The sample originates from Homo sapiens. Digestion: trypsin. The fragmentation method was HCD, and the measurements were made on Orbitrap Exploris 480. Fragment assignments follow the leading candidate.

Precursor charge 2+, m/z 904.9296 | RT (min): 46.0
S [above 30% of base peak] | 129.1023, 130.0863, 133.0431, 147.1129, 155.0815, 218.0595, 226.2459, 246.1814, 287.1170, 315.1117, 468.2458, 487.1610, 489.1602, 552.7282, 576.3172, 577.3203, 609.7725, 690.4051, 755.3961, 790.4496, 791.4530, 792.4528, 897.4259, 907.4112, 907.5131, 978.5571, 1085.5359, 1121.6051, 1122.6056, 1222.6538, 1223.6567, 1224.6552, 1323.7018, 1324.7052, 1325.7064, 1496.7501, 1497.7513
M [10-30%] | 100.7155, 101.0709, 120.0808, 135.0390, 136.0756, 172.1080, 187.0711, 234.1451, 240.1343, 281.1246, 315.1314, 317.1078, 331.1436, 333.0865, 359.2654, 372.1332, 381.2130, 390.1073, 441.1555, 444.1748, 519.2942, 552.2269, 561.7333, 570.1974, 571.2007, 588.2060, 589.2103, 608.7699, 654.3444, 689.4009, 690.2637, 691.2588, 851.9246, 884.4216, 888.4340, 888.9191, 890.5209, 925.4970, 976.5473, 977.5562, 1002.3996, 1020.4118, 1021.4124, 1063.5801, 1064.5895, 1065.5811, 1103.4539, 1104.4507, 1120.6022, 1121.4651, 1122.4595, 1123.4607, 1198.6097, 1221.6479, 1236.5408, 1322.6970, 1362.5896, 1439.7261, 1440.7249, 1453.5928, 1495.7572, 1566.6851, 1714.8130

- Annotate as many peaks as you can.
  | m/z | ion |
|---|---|
| 147.1129 | y1 +K |
| 246.1814 | y2 +V |
| 359.2654 | y3 +L |
| 519.2942 | y4 +C(cam) |
| 576.3172 | y5 +G |
| 689.4009 | y6 +L |
| 790.4496 | y7 +T |
| 976.5473 | y9 +SV |
| 1063.5801 | y10 +S |
| 1120.6022 | y11 +G |
| 1221.6479 | y12 +T |
| 1322.6970 | y13 +T |
| 155.0815 | b2 +PG |
| 315.1117 | b3 +C(cam) |
| 372.1332 | b4 +G |
| 487.1610 | b5 +D |
| 588.2060 | b6 +T |
| 129.1023 | y1-H2O |
| 130.0863 | y1-NH3 |
| 570.1974 | b6-H2O |
| 287.1170 | a3 |
| 331.1436 | int LGC(cam) |
| 333.0865 | int C(cam)GD |
| 390.1073 | int GC(cam)GD |
| 133.0431 | imm. C(cam) |

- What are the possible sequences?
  {"PGC(cam)GDTTGSSVTLGC(cam)LVK": "very strong, 99%"}